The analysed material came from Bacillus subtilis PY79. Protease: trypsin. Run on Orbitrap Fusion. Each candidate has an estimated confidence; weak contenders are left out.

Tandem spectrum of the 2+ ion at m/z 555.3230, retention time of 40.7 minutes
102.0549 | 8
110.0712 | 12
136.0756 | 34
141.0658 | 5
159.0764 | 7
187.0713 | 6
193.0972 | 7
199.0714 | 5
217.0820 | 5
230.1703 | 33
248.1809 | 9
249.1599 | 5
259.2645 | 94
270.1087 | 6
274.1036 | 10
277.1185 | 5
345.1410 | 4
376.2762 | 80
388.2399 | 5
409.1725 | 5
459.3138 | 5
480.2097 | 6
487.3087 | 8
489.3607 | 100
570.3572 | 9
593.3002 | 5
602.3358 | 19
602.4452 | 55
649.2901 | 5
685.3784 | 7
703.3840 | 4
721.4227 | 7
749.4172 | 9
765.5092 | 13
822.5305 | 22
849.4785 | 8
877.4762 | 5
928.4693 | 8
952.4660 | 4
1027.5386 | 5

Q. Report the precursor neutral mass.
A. 1108.631 Da, i.e. (m/z − 1.00728) × 2.

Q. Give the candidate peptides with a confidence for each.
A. ASEGYILK[+229.1629] [very strong, 99%]

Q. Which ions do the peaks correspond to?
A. immonium E (102.0549) | immonium Y (136.0756) | b2-18 (141.0658) | b2 (159.0764) | internal EG (187.0713) | internal SE-18 (199.0714) | internal SE (217.0820) | intact tag (230.1703) | b3-18 (270.1087) | internal SEG (274.1036) | b4 (345.1410) | y1 (376.2762) | y2 (489.3607) | y3 (602.4452) | y4 (765.5092) | y5 (822.5305)